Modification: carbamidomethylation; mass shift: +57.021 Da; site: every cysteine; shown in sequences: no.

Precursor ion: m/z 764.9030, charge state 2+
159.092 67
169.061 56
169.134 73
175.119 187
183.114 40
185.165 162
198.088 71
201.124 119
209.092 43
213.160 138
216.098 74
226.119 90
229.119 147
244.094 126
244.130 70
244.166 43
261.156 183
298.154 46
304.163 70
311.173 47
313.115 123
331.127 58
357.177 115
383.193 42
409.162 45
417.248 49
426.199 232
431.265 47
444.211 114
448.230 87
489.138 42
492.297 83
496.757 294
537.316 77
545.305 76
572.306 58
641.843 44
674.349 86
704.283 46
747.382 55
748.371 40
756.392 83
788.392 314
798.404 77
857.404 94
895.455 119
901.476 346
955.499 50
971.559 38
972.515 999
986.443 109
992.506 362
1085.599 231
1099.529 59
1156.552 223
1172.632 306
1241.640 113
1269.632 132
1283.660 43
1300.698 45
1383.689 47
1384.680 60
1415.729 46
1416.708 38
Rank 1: IDQSIALNEQIER [99%]
Error: +1.4 ppm
Bonds covered: 12 of 12
Source protein: BTB domain-containing protein (A0A8R1WIH5)
Protein positions: 175-187
Organism: Bombyx mori
Measured neutral mass: 1527.791 Da
Order not fixed by the main ion series: none
Interpreted peaks:
175.119,y1
198.088,internal-QS-H2O
201.124,a2
216.098,internal-QS
229.119,b2
244.094,internal-DQ
304.163,y2
313.115,internal-DQS-H2O
331.127,internal-DQS
357.177,b3
417.248,y3
426.199,b4-H2O
444.211,b4
545.305,y4
641.843,y11-H2O^2
674.349,y5
756.392,p-NH3^2
788.392,y6
901.476,y7
972.515,y8
1085.599,y9
1172.632,y10
1283.660,y11-NH3
1300.698,y11
1415.729,y12
Probable second peptide in the scan: EVDRLEDELGINK (2+), giving y2 261.156, y4 431.265, b7 857.404, b8 986.443, b9 1099.529, b10 1156.552, b11 1269.632, b12 1383.689

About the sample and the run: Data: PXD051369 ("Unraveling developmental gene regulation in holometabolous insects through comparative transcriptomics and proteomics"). Species: Bombyx mori. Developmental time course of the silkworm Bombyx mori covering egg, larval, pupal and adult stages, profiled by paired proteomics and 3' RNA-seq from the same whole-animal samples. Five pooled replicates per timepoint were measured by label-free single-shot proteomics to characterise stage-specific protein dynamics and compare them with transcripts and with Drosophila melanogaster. The sample: material: whole animal; time: pupa, day 3 post-pupation; stage: pupa. Proteins were subjected to digestion with trypsin. Instrument and fragmentation method: Orbitrap Exploris 480, HCD.